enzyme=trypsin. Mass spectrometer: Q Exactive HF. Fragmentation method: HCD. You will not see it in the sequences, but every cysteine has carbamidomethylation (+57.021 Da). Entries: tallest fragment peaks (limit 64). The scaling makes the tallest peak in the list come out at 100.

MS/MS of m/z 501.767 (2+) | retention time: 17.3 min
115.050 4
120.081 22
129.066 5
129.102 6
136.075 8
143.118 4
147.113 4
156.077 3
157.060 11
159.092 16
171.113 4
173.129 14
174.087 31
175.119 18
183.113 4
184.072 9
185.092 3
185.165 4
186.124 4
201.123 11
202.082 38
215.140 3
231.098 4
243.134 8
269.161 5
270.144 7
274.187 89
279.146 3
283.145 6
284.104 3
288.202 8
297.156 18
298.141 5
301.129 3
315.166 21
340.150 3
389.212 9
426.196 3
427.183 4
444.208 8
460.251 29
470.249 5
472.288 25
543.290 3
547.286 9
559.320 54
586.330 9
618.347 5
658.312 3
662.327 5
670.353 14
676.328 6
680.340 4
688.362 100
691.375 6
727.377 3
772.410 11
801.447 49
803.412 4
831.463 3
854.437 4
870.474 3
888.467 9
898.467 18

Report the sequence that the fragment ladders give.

The precursor is at m/z 501.767, its charge is 2+, and its neutral mass is 1001.519 Da.

The y-ion series, read from the C-terminus, with a start of 19.018 (water plus a proton):
y1 175.119: +156.101 = R
y2 274.187: +99.068 = V
y3 389.212: +115.025 = D
y4 460.251: +71.039 = A
y5 559.320: +99.069 = V
y6 688.362: +129.042 = E
y7 801.447: +113.085 = L/I
Taking the last y ion from MH+ leaves 201.08 = a gap that fits N + S (order open)

b fragments, read from the N-terminus, starting with one proton (1.007):
b2 202.082: +201.075 = a gap that fits N + S (order open)
b3 315.166: +113.084 = L/I
b4 444.208: +129.042 = E

The steps fix (201.075 Da)LEVADVR, where a mass stands for residues that they leave open. L stands for leucine or isoleucine, which have the same mass.

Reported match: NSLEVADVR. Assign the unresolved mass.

NS weighs 201.075, for the gap of 201.075.
Its calculated mass is 1001.514 Da, and the precursor gives 1001.519.

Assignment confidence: 99%
Peaks accounted for:
688.362  y6
274.187  y2
559.320  y5
801.447  y7
202.082  b2
174.087  a2
460.251  y4
315.166  b3
297.156  b3-H2O
175.119  y1
173.129  int SL-CO
670.353  y6-H2O
201.123  int SL
184.072  b2-H2O
389.212  y3
444.208  b4
243.134  int LE
298.141  b3-NH3
143.118  int VA-CO
427.183  b4-NH3
183.113  int SL-H2O
171.113  int VA
215.140  int LE-CO
426.196  b4-H2O
870.474  y8-H2O